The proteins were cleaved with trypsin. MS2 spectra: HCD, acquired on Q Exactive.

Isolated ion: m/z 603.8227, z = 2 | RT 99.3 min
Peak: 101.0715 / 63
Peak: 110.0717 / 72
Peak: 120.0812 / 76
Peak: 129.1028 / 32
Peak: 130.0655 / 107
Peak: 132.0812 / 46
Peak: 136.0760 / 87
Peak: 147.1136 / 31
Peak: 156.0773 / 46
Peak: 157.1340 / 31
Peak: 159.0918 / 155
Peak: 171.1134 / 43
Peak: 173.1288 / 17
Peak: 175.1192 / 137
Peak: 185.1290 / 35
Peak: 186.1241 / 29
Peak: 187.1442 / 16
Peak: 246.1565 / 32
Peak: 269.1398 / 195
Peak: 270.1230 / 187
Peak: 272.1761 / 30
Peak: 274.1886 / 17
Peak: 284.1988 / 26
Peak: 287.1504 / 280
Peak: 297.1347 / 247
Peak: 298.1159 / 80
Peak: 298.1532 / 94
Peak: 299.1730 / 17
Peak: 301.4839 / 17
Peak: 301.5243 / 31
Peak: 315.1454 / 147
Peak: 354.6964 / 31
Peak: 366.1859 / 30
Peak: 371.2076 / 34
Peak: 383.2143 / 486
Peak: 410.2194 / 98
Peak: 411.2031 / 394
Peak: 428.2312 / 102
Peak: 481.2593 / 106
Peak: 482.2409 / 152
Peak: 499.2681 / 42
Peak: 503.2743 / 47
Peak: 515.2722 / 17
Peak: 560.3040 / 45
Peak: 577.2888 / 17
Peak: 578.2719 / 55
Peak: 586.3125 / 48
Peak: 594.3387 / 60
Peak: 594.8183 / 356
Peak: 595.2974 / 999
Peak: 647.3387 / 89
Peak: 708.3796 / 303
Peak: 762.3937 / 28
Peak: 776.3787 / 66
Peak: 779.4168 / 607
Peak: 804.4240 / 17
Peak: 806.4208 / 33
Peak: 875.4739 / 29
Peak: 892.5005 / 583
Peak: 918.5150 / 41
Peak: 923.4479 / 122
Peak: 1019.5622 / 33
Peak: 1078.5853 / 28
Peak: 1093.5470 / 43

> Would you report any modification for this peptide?
Nope.

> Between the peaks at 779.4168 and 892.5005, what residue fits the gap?
The gap is 113.0837, which matches leucine or isoleucine (L/I), residue mass 113.0841.

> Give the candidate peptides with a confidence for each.
- QWLALPDHAR (prob. 0.99)

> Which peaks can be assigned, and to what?
101.0715 → a1
110.0717 → imm(H)
157.1340 → int. LA-CO
159.0918 → imm(W)
175.1192 → y1
185.1290 → int. LA
246.1565 → y2
287.1504 → a2
297.1347 → b2-H2O
298.1159 → b2-NH3
298.1532 → y5²⁺
315.1454 → b2
354.6964 → y6²⁺
366.1859 → y3-NH3
371.2076 → int. WLA
383.2143 → y3
410.2194 → b3-H2O
411.2031 → b3-NH3
428.2312 → b3
481.2593 → b4-H2O
482.2409 → b4-NH3
499.2681 → b4
577.2888 → y5-H2O
578.2719 → y5-NH3
594.3387 → b5-H2O
594.8183 → precursor-H2O²⁺
595.2974 → y5
708.3796 → y6
762.3937 → y7-NH3
779.4168 → y7
806.4208 → b7-H2O
875.4739 → y8-NH3
892.5005 → y8
1078.5853 → y9

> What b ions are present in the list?
b2, b3 and b4.

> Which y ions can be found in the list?
y1, y2, y3, y5, y6, y7, y8 and y9.

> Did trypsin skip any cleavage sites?
Zero.

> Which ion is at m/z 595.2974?
m/z 595.2974 = y5; the last 5 residues (PDHAR), charge 1+.